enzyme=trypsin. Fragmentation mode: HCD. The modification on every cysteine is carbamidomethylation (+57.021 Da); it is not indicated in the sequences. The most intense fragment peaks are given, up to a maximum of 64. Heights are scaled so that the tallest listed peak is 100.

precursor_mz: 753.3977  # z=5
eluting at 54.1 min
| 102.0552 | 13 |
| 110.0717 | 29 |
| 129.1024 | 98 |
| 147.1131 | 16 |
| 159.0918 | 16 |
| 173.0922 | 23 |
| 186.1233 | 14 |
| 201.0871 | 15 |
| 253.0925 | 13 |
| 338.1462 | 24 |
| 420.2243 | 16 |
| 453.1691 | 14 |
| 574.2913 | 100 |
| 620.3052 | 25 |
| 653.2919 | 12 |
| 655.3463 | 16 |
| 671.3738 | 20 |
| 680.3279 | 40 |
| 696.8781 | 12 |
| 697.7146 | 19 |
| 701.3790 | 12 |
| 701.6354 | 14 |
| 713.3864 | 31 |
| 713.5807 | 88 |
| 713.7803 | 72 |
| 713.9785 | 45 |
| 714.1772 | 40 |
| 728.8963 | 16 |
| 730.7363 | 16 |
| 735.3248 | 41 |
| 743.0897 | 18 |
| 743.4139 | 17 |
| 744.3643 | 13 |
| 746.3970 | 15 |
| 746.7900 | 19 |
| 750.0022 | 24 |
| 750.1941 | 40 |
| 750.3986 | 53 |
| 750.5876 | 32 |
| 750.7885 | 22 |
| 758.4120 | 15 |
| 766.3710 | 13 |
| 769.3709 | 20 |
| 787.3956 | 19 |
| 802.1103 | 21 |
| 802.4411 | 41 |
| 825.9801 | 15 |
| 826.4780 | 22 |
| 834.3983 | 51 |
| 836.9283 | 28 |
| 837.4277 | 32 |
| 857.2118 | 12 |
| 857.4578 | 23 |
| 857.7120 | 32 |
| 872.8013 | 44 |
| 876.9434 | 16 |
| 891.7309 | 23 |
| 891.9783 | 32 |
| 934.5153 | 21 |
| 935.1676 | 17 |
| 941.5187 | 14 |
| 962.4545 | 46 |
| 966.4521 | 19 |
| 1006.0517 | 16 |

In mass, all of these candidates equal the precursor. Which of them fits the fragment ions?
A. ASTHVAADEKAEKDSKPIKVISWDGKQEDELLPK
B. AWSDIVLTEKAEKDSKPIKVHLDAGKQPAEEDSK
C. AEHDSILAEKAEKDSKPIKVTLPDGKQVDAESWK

The answer is C. b and y ions matched in the spectrum: 1 for A, 3 for B and 24 for C.

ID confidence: high
What each peak is:
- y1, 147.1131
- y3, 420.2243
- y5, 620.3052
- y6, 735.3248
- y7, 834.3983
- y8, 962.4545
- y10++, 574.2913
- y12++, 680.3279
- y14++, 787.3956
- y15++, 836.9283
- y18++, 1006.0517
- y32^5, 713.3864
- b2, 201.0871
- b3, 338.1462
- b4, 453.1691
- b6, 653.2919
- b7, 766.3710
- b9, 966.4521
- b14++, 769.3709
- b16++, 876.9434
- b19+++, 697.7146
- b20+++, 730.7363
- b22+++, 802.1103
- b24+++, 872.8013
- b26+++, 934.5153
- y1-H2O, 129.1024
- y16-H2O++, 891.9783
- a2, 173.0922
- precursor-NH3^5, 750.0022
- internal-GK, 186.1233
- internal-HD, 253.0925
- imm(E), 102.0552
- imm(H), 110.0717
- imm(W), 159.0918
- y32^5 13C, 713.5807
- y32^5 13C2, 713.7803
- y32^5 13C3, 713.9785
- b22+++ 13C, 802.4411
- y15++ 13C, 837.4277